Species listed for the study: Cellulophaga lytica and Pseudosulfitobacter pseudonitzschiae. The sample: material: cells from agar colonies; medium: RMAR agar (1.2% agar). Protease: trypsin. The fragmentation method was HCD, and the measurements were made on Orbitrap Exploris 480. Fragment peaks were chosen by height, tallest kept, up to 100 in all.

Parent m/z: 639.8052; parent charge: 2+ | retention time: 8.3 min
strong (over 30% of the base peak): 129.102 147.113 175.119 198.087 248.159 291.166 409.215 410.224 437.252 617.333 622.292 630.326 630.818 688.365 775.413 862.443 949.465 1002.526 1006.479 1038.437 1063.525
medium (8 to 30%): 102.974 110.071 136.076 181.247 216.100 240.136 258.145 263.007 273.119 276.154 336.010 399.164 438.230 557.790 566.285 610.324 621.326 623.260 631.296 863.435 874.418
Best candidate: GSAGGSSSANTNIR [high]
Modifications: none
Chemical formula: C48H83N19O22
Monoisotopic mass: 1277.5960 Da
Precursor error: -0.1 ppm
Share of listed intensity explained: 40%
Bond coverage: 8 of 13
Precursor neutral mass: 1277.596 Da
Order taken from the database: G1-A3, N10-I13
Interpreted peaks: {"175.119": "y1", "198.087": "b3-H2O", "216.100": "b3", "273.119": "b4", "399.164": "b6-H2O", "617.333": "y5", "631.296": "precursor-NH3^2+", "688.365": "y6", "775.413": "y7", "862.443": "y8", "949.465": "y9", "1006.479": "y10", "1063.525": "y11"}